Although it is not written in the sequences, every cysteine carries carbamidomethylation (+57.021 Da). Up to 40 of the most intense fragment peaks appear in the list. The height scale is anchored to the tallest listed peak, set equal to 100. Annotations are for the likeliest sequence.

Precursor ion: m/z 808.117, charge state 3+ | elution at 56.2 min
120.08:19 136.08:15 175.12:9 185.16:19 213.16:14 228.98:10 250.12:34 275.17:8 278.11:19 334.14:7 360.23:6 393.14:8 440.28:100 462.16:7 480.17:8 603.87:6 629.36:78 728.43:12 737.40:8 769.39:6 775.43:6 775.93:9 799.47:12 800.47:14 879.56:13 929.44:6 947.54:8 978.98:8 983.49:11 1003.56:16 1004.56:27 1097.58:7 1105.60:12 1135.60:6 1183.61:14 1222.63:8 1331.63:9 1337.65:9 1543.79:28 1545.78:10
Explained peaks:
- y1, 175.12
- y8, 879.56
- y8^2, 440.28
- y11^2, 603.87
- y20^2, 1105.60
- y20^3, 737.40
- b2, 213.16
- b3, 360.23
- b14, 1543.79
- a2, 185.16
- F immonium, 120.08
Matches:
- VIFMAATNRPDIVDPALIRPGR: 60%

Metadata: Recorded for this sample: organism: Metallosphaera javensis; material: whole cells; treatment: none (host monoculture). Cleaved with trypsin. The spectra come from Orbitrap Exploris 480, and fragmentation was by HCD.